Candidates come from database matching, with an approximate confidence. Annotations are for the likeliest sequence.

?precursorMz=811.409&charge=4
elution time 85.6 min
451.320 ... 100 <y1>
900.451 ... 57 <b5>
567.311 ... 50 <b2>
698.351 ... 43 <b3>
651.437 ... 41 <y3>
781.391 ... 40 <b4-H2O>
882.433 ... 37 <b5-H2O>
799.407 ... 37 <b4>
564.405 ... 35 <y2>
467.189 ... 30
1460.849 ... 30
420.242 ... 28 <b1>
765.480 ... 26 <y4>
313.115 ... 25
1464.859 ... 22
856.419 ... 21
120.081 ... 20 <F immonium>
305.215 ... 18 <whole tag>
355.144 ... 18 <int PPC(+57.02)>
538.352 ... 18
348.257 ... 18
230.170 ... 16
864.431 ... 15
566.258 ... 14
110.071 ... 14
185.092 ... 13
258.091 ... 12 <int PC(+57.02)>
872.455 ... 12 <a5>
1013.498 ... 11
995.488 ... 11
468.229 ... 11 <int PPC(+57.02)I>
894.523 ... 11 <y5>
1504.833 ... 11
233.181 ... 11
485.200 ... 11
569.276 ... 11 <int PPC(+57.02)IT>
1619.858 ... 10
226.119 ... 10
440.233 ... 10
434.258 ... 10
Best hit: (+304.21)-DFMTTPPC(+57.02)ITTETISTTM(+15.99)ENSLK(+304.21), probability 90%
Modifications: a TMTpro tag on the N-terminus, carbamidomethylation on C8, oxidation on M18 and a TMTpro tag on K23 | Formula: C126[13C]14H230N28[15N]4O48S3 | Calculated monoisotopic mass: 3241.6053 Da | Share of listed intensity explained: 65% | Bond coverage: 10 of 22 | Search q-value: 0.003 | From protein: Band 4.1-like protein 1 (Epb41l1, Q9WTP0)

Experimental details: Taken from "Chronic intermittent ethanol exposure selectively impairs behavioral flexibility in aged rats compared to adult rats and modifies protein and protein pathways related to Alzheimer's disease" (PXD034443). The biological material was derived from Rattus norvegicus. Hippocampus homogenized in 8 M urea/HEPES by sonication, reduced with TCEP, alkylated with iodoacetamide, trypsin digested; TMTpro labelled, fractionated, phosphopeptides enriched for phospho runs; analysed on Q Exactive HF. Conditions of this sample: material: hippocampus; time: aged (70 weeks old at start); tmt mix: ethanol gavage and water gavage rats; fraction: 4. Digestion of the proteins employed trypsin. The experiment used Q Exactive HF as its mass spectrometer.